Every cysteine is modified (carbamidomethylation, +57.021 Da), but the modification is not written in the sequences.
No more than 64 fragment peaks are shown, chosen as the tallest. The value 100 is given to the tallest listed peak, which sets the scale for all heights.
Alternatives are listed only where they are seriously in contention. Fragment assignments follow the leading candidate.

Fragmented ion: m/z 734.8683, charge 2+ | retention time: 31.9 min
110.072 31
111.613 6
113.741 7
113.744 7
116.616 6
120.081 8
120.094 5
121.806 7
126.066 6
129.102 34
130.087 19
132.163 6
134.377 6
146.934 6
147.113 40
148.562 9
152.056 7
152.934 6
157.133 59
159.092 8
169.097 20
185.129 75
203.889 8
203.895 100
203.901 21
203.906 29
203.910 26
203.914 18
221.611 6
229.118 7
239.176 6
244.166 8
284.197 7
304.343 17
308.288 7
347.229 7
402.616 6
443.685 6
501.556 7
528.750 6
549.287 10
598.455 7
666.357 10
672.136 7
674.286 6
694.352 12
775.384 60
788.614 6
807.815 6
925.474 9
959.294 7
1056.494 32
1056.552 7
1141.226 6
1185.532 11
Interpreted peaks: immonium H 110.072, y1-H2O 129.102, y1-NH3 130.087, y1 147.113, a2 157.133, b2 185.129, int. VE 229.118, b3 284.197, y3 347.229, y10²⁺ 528.750, y5 549.287, a7 666.357, b7 694.352, y7 775.384, y10 1056.494, y11 1185.532
Rank 1: ALVESGHPESDTVK [confident, 99%]
Molecular formula: C62H101N17O24
Matched intensity: 48%
Backbone bonds with an ion: 7 of 13
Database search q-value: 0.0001

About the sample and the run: Enzyme used for proteolysis: trypsin. Which instrument? Q Exactive.